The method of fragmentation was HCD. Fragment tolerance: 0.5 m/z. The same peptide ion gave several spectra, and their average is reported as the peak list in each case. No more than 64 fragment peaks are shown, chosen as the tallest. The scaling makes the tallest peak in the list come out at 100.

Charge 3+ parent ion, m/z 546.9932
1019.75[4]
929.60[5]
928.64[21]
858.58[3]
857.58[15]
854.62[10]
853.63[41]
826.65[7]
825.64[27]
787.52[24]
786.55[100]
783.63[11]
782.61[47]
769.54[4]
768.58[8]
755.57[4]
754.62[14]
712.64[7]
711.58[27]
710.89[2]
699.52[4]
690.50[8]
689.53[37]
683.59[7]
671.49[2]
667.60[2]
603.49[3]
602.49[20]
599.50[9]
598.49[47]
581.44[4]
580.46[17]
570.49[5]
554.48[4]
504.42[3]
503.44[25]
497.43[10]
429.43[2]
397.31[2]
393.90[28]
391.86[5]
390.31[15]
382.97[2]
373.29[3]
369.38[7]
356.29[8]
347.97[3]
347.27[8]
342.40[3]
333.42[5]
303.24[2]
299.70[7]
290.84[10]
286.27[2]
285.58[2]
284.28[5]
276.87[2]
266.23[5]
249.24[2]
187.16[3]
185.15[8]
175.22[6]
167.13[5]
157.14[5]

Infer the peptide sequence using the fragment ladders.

Precursor neutral mass is 1637.958 Da (m/z 546.9932, charge state 3+).

y series, read from the C-terminus, starting from water plus a proton (19.018):
y1 175.22: +156.20 = R
y2 303.24: +128.02 = K/Q
y3 390.31: +87.07 = S
y4 503.44: +113.13 = L/I
y5 602.49: +99.05 = V
y6 689.53: +87.04 = S
y7 786.55: +97.02 = P
y8 857.58: +71.03 = A
y9 928.64: +71.06 = A
Intact peptide (MH+) less the final y ion: 710.33 = a gap, not read here

b ions in order from the N-terminus, measured from a proton (1.007):
b? 369.38: +368.37 = a gap, not read here
b? 497.43: +128.05 = K/Q
b? 598.49: +101.06 = T
b? 711.58: +113.09 = L/I
b? 782.61: +71.03 = A
b? 853.63: +71.02 = A

Sequence with mass gaps: <368.37>(K/Q)TLAAPSVLS(K/Q)R. Mass does not tell L from I, so L stands for either.

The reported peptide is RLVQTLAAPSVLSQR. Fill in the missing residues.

The gap of 368.37 is RLV, calculated 368.254.
Calculated mass 1637.958 Da; observed 1637.958 Da.

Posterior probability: 99%
Peak assignments:
mz,ion
175.22,y1
303.24,y2
390.31,y3
503.44,y4
602.49,y5
689.53,y6
786.55,y7
393.90,y7^2
857.58,y8
429.43,y8^2
928.64,y9
369.38,b3
185.15,b3^2
497.43,b4
249.24,b4^2
598.49,b5
711.58,b6
782.61,b7
391.86,b7^2
853.63,b8
286.27,y2-17
373.29,y3-17
671.49,y6-18
768.58,y7-18
580.46,b5-18
1019.75,b10-18
570.49,a5
683.59,a6
754.62,a7
825.64,a8
504.42,y4+i
599.50,b5+i
603.49,y5+i
690.50,y6+i
712.64,b6+i
783.63,b7+i
787.52,y7+i
854.62,b8+i
858.58,y8+i
929.60,y9+i